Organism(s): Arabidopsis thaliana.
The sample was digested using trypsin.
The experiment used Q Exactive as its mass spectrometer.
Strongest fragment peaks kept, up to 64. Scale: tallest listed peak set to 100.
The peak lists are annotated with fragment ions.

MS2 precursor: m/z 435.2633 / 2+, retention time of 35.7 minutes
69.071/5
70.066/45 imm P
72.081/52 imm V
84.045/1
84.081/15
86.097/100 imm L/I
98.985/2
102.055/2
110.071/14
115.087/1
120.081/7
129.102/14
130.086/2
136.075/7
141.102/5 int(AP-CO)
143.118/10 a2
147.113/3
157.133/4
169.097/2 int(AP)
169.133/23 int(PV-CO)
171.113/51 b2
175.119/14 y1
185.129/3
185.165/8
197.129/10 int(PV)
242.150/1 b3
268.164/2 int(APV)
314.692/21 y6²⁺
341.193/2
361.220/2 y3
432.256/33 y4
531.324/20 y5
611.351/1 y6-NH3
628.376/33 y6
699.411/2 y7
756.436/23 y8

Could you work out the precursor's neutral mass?
First m/z − 1.00728, then × 2: 868.512 Da.

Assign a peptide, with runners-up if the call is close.
#1 IGAPVASVR, probability 0.99

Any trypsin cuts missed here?
No site was missed.

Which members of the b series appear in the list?
b2 and b3.